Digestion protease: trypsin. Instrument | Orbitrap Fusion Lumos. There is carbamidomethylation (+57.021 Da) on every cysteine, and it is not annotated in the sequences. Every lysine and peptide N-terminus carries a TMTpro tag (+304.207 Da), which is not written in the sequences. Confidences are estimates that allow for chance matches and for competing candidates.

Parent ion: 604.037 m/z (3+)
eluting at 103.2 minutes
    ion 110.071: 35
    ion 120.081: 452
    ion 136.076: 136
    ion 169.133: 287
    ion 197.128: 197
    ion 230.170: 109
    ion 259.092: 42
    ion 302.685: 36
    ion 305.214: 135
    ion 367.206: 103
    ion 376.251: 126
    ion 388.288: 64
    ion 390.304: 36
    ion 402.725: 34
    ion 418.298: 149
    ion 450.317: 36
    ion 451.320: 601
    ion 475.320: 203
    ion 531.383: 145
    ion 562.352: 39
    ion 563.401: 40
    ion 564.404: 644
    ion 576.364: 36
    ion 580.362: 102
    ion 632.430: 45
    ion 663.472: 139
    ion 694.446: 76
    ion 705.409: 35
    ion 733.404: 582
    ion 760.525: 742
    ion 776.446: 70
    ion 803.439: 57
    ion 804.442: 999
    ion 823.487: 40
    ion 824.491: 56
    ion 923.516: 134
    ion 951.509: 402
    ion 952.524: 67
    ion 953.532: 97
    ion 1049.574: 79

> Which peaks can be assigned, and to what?
451.320	y1 +K
564.404	y2 +I
663.472	y3 +V
760.525	y4 +P
376.251	b1 +A
475.320	b2 +V
733.404	b4 +EE
804.442	b5 +A
951.509	b6 +F
576.364	a3
705.409	a4
776.446	a5
923.516	a6
169.133	VP-CO internal
197.128	VP internal
259.092	EE internal
120.081	F immonium
305.214	intact tag

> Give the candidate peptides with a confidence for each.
{"AVEEAFVPVIK": "99%"}

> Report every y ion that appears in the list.
y1, y2, y3 and y4.